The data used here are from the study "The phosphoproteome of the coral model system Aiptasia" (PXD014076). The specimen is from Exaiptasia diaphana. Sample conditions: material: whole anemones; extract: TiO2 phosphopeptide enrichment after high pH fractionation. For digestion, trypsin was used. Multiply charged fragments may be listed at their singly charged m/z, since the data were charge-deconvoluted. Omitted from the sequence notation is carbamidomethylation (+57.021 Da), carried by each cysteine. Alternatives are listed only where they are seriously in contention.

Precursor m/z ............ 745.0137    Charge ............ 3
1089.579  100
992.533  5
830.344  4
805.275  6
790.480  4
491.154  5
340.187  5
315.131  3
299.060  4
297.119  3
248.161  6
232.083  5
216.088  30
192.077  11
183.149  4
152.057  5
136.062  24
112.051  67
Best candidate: EANPS[Phospho]PEPLEPSDTQTLVTK (confidence 0.90)
Monoisotopic mass: 2232.0199 Da; Precursor mass error: -0.3 ppm; Bond coverage: 6 of 19; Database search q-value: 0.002; Protein: Pre-mRNA-splicing regulator WTAP (A0A913XYA7); Protein positions: 370-389; Order not fixed by the main ion series: E1-N3, P4-E7, P8-E10, S12-D13, T14-V18, T19-K20
Fragment matches: {"248.161": "y2", "297.119": "b3-H2O", "315.131": "b3", "340.187": "int(EPL)", "491.154": "int(PS[Phospho]PE)", "790.480": "y7", "805.275": "b7", "992.533": "y9", "1089.579": "y10"}